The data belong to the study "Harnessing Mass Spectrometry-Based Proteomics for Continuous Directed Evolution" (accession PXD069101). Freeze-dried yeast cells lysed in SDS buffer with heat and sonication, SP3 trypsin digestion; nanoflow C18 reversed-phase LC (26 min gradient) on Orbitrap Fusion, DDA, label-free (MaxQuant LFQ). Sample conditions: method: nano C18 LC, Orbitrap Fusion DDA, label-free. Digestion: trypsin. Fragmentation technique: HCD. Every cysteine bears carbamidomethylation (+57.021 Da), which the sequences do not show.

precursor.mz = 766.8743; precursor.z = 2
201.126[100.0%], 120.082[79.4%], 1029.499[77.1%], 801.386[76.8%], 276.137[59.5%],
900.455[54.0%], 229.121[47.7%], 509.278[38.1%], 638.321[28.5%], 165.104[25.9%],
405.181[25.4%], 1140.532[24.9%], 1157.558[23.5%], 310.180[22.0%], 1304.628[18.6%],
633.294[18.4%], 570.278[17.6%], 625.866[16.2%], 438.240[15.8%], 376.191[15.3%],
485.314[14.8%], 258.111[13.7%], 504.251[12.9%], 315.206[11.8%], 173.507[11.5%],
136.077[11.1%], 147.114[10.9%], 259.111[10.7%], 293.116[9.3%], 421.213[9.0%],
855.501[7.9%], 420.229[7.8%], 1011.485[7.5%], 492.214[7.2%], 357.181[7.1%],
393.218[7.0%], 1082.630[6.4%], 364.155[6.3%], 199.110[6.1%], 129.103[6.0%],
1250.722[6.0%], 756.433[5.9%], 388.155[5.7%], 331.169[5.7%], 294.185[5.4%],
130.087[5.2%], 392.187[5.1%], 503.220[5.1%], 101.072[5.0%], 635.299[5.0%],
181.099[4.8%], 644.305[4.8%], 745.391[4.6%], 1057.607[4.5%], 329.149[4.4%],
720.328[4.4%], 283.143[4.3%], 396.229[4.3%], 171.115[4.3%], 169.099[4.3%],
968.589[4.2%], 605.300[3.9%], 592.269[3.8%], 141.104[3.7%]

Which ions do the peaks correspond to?
101.072 [imm. Q] | 120.082 [imm. F] | 129.103 [y1-H2O] | 130.087 [y1-NH3] | 136.077 [imm. Y] | 147.114 [y1] | 201.126 [a2] | 229.121 [b2] | 258.111 [int. QE] | 276.137 [int. FQ] | 293.116 [int. YE] | 310.180 [y2] | 329.149 [int. EAQ] | 357.181 [int. QEV] | 364.155 [int. YEA] | 376.191 [b3] | 392.187 [y6-H2O++] | 405.181 [int. FQE] | 420.229 [y3-H2O] | 421.213 [y3-NH3] | 438.240 [y3] | 492.214 [int. YEAQ] | 504.251 [b4] | 509.278 [y4] | 570.278 [y9-H2O++] | 605.300 [a5] | 633.294 [b5] | 638.321 [y5] | 644.305 [y10-NH3++] | 801.386 [y6] | 900.455 [y7] | 1011.485 [y8-H2O] | 1029.499 [y8] | 1140.532 [y9-NH3] | 1157.558 [y9] | 1304.628 [y10]

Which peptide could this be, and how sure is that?
* DIFQEVYEAQYK	0.99

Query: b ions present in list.
b2, b3, b4 and b5.

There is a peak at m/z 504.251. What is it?
Identity of m/z 504.251: b4 - the first 4 residues (DIFQ), charge 1+.